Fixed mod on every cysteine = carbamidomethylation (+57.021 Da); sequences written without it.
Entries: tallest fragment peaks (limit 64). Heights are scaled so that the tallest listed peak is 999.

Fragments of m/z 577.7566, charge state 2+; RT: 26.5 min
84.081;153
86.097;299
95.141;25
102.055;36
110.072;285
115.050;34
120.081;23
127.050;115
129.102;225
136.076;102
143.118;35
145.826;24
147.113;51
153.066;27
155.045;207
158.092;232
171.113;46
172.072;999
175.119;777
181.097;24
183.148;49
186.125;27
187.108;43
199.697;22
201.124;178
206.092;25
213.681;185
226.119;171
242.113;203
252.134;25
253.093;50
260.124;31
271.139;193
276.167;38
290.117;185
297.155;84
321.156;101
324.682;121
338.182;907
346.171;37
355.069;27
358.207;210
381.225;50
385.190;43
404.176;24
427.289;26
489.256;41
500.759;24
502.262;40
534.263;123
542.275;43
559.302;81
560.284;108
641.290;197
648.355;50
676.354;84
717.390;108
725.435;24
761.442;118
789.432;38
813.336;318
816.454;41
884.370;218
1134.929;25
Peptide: GNVAGDSTDYR
Probability correct: 0.99
PTMs: none | Formula: C46H71N15O20 | Calculated mass: 1153.5000 Da | Precursor error: -1.2 ppm | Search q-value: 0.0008 | Source protein: Importin subunit alpha (SRP1, Q02821) | Residues: 198-208 | Organism: Saccharomyces cerevisiae | Termini: one end was not made by the enzyme | Order taken from the database: G1-N2, G5-D6, S7-D9
Fragment matches: 136.08 = imm(Y), 143.12 = internal VA-CO, 155.05 = b(2)-NH3, 158.09 = y(1)-NH3, 171.11 = internal VA, 172.07 = b(2), 175.12 = y(1), 271.14 = b(3), 321.16 = y(2)-NH3, 338.18 = y(2), 641.29 = y(5), 813.34 = y(7), 884.37 = y(8)

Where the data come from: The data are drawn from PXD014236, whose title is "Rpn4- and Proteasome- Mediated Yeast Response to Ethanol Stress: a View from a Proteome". The origin of the sample is Saccharomyces cerevisiae. The sample: medium: YPD. For digestion, trypsin was used. The measurements were made on Q Exactive HF.